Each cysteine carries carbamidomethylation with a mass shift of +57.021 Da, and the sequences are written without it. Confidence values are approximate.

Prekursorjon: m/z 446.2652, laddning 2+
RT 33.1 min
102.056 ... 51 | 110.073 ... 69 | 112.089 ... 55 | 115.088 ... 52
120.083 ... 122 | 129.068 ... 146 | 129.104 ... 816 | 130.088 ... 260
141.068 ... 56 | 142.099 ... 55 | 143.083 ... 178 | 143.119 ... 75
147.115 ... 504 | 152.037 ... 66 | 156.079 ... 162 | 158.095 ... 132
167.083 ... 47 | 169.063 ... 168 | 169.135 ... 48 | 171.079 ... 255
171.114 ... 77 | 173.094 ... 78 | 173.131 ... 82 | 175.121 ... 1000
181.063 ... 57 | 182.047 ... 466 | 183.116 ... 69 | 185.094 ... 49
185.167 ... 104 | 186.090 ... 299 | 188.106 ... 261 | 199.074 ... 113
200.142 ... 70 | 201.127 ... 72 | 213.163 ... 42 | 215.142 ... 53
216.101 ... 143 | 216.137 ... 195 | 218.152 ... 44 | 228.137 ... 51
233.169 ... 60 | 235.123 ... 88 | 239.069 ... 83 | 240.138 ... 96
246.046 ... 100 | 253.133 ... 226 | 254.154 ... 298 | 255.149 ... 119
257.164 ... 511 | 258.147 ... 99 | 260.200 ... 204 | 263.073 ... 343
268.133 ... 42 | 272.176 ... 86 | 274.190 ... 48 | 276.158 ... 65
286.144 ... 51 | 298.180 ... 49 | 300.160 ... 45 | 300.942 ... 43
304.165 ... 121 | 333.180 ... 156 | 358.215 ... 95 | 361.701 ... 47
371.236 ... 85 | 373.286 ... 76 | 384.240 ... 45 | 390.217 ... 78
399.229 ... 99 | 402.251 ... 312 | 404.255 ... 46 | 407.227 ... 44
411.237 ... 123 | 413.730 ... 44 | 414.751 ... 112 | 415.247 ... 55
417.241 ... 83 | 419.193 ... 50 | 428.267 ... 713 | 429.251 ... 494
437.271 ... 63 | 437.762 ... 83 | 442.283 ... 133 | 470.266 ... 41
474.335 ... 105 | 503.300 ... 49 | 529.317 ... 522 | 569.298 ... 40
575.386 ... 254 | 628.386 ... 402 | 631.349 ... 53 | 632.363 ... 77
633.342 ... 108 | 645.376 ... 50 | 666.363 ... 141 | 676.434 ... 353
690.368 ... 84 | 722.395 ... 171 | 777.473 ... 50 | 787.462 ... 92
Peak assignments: 147.115 is y1 +K, 260.200 is y2 +I, 373.286 is y3 +L, 474.335 is y4 +T, 575.386 is y5 +T, 676.434 is y6 +T, 216.101 is b2 +NT, 129.104 is y1-H2O, 130.088 is y1-NH3, 199.074 is b2-NH3, 188.106 is a2
Peptide: NTTTTLIK
Estimated probability: 0.99
Molecular formula: C38H70N10O14
Calculated mass: 890.5073 Da
Bonds covered: 6 of 7
Measured neutral mass: 890.516 Da
Order not shown by the fragments: N1-T2

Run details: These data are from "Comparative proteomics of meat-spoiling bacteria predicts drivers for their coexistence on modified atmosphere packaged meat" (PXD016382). Sample details: material: bacterial cells; medium: meat simulation medium; time: exponential growth phase. The protein sample was treated with trypsin for digestion. Instrument = Q Exactive HF-X; fragmentation = HCD.